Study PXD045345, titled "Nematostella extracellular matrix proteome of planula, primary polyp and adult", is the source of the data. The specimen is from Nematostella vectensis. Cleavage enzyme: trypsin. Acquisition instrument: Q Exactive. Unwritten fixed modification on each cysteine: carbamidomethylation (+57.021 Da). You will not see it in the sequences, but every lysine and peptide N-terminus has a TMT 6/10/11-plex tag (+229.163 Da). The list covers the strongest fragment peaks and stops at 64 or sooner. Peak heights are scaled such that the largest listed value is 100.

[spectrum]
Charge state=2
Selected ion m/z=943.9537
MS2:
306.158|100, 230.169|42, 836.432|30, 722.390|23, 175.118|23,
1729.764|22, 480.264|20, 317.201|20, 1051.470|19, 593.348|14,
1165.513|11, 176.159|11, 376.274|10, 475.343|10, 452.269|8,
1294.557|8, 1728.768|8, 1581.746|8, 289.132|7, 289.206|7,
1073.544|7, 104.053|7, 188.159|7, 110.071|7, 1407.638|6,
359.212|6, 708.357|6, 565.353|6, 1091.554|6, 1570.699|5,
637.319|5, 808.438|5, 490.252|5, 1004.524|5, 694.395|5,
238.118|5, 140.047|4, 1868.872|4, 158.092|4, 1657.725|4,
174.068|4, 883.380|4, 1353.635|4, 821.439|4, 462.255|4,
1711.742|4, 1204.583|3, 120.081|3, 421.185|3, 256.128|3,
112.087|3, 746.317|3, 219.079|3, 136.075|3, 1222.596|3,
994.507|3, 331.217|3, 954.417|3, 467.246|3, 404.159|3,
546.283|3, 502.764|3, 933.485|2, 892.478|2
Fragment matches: imm(M) (104.053) | imm(R-NH3) (112.087) | imm(Y) (136.075) | y1-NH3 (158.092) | y1 (175.118) | int(SM) (219.079) | intact tag (230.169) | int(PAS-H2O) (238.118) | int(PAS) (256.128) | y2-NH3 (289.132) | a1 (289.206) | y2 (306.158) | b1 (317.201) | y3-NH3 (404.159) | y3 (421.185) | a2 (452.269) | b2-H2O (462.255) | b2 (480.264) | a3 (565.353) | b3 (593.348) | a4 (694.395) | b4 (722.390) | a5 (808.438) | b5 (836.432) | y7 (883.380) | b6 (933.485) | y8 (954.417) | b7 (1004.524) | y9 (1051.470) | b8-H2O (1073.544) | b8 (1091.554) | y10 (1165.513) | b9-H2O (1204.583) | b9 (1222.596) | y11 (1294.557) | b10 (1353.635) | y12 (1407.638) | y13 (1570.699) | b12 (1581.746)
Suggested sequence: SYLENPASMMIDMR
Match probability: 0.99
Elemental formula: C77[13C]4H132N19[15N]O25S3
Precursor mass error: -0.6 ppm
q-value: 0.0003
Source protein: Dihydrolipoamide acetyltransferase component of pyruvate dehydrogenase complex (NEMVEDRAFT_v1g90374, A7RQN7)
Protein positions: 400-413
Species: Nematostella vectensis
Residues whose order the peaks leave open: none